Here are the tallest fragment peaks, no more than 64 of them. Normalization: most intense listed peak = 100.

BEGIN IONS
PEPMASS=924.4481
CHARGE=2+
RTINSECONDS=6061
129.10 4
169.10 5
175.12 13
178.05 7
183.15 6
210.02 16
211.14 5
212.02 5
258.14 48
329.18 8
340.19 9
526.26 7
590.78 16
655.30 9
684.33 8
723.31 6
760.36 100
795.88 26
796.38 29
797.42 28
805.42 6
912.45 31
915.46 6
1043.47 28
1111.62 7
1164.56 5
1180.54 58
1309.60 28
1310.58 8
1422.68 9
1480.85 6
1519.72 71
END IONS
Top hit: SGIAPIEHMDLSAYSTR - 0.99
Error: -3.6 ppm; Intensity explained: 91%; Cleavages seen: 11 of 16; Protein: 3-oxoacyl-[acyl-carrier-protein] synthase 2 (fabF1, G3XDA2); Position in protein: 33-49; Protein's organism: Pseudomonas aeruginosa; Stretches of unproven order: S1-I3, S12-A13, Y14-T16
Fragment annotation: 169.10: internal AP, 175.12: y1, 183.15: internal PI-CO, 211.14: internal PI, 258.14: b3, 329.18: b4, 340.19: internal PIE, 526.26: y4, 590.78: y10^2+, 655.30: y11^2+, 684.33: y6, 723.31: internal PIEHMD, 760.36: y13^2+, 795.88: y14^2+, 796.38: y14^2+ M+1, 797.42: y7, 805.42: b8, 912.45: y8, 915.46: parent-H2O^2+, 1043.47: y9, 1164.56: b11, 1180.54: y10, 1309.60: y11, 1422.68: y12, 1519.72: y13

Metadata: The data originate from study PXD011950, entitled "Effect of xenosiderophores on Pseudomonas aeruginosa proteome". The sample derives from Pseudomonas aeruginosa PAO1. Sample conditions: strain: PAO1; material: cell lysate; medium: iron-starvation medium. Digestion: trypsin. What were the spectra measured on? Q Exactive.